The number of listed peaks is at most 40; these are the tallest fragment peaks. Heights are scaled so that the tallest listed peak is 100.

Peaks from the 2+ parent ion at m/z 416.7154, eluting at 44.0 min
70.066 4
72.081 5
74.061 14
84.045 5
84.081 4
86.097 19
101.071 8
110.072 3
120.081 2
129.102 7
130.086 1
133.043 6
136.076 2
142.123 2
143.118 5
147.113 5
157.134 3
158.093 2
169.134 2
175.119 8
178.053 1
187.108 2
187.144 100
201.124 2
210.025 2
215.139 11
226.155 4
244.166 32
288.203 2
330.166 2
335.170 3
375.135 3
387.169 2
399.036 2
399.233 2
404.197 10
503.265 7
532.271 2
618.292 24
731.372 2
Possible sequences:
- TLDVC[Carbamidomethyl]PK | 99%
Modified residues: carbamidomethylation on C5; Calculated monoisotopic mass: 831.4160 Da; Precursor error: +0.2 ppm; Share of listed intensity explained: 82%; Protein's organism: Pseudomonas aeruginosa; Order not fixed by the main ion series: none
Identified fragments:
ion	m/z
y_1	147.113
y_2	244.166
y_3	404.197
y_4	503.265
y_5	618.292
y_6	731.372
b_2	215.139
b_3	330.166
y_1-H2O	129.102
y_1-NH3	130.086
y_2-H2O	226.155
y_3-NH3	387.169
a_1	74.061
a_2	187.144
internal DVC[Carbamidomethyl]	375.135
imm P	70.066
imm V	72.081
imm K-NH3	84.081
imm L/I	86.097
imm C(cam)	133.043

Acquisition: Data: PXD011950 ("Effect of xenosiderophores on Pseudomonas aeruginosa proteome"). Taxonomy: Pseudomonas aeruginosa PAO1. Recorded for this sample: strain: PAO1; material: cell lysate; medium: iron-starvation medium. Digestion enzyme: trypsin. Which instrument? Q Exactive.